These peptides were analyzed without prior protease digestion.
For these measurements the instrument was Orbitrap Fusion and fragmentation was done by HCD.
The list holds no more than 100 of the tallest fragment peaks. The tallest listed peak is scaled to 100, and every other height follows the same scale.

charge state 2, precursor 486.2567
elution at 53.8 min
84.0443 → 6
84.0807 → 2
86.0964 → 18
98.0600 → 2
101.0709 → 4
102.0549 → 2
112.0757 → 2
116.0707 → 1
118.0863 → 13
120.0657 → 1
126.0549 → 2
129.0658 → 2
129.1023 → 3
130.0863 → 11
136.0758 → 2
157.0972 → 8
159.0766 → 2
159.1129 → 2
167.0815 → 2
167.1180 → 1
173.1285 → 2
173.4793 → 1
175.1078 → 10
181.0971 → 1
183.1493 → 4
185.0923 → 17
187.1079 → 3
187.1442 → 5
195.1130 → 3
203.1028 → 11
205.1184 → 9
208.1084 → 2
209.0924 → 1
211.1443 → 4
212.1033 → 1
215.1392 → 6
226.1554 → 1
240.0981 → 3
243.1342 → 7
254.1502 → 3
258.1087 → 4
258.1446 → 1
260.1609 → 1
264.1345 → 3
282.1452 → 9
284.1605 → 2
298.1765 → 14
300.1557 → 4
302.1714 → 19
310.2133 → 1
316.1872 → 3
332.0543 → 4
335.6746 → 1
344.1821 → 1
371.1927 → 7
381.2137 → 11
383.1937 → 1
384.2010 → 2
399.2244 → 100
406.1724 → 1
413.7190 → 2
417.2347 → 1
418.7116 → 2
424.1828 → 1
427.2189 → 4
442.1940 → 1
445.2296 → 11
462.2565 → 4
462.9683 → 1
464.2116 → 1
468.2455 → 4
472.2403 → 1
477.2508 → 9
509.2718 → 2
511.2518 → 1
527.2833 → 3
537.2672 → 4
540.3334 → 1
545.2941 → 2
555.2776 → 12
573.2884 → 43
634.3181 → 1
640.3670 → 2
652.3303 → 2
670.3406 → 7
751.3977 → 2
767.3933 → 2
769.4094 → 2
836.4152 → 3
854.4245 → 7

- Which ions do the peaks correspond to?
  y4 399.2244
b5 573.2884
y3 302.1714
immonium L/I 86.0964
b2-H2O 185.0923
b3-H2O 298.1765
y1 118.0863
b5-H2O 555.2776
b2 203.1028
b4 445.2296
y4-H2O 381.2137
a2 175.1078
precursor-H2O++ 477.2508
y2 205.1184
PPS internal 282.1452
LEQ internal 371.1927
b8 854.4245
LE internal 243.1342
b6 670.3406
TL internal 215.1392
immonium E-H2O 84.0443
TL-CO internal 187.1442
EQ internal 258.1087
b4-H2O 427.2189
immonium Q 101.0709
LEQP internal 468.2455
y5 527.2833
b3 316.1872
b8-H2O 836.4152
y2-H2O 187.1079
EQ-H2O internal 240.0981
PPS-H2O internal 264.1345
PP internal 195.1130
y3-H2O 284.1605
y5-H2O 509.2718
a5 545.2941
y7 769.4094
y7-H2O 751.3977
immonium E 102.0549
b6-H2O 652.3303
b7 767.3933
a4 417.2347
PP-CO internal 167.1180
TLEQ internal 472.2403
TLE internal 344.1821

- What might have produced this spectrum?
  TTLEQPPSV
Assignment confidence: confident

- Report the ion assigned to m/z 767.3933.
  What appears at m/z 767.3933 is b7, namely the first 7 residues (TTLEQPP), charge 1+.

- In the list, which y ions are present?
  y1, y2, y3, y4, y5 and y7.